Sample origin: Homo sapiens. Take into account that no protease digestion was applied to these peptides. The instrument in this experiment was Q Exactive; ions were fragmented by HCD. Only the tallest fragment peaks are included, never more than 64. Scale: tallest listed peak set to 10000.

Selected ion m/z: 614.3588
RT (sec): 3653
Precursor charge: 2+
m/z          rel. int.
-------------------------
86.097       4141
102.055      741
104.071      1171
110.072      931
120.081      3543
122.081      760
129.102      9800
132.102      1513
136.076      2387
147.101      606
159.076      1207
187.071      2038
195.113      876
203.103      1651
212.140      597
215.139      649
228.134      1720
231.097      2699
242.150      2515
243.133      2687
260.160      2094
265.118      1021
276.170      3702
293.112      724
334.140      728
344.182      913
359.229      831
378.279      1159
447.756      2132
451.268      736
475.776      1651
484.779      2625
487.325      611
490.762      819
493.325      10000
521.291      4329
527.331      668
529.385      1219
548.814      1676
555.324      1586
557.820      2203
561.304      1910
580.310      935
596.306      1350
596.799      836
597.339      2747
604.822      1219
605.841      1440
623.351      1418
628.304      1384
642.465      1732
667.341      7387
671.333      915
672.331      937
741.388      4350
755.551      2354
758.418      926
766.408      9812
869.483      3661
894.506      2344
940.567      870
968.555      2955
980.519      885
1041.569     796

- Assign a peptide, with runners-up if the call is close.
  1. RENEVLKVQL, 99%

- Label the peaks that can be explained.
  b6 741.388, immonium L/I 86.097, b7 869.483, b8 968.555, y2-NH3 243.133, b8^2+ 484.779, y2-H2O 242.150, y2 260.160, b9^2+ 548.814, b8-H2O^2+ 475.776, y1 132.102, p-NH3^2+ 605.841, b5 628.304, y3 359.229, immonium E 102.055, y4 487.325

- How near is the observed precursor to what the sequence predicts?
  Theoretical m/z = 614.3564, thus error = +3.9 ppm.

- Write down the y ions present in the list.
  y1, y2, y3 and y4.

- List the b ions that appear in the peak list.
  b5, b6, b7, b8 and b9.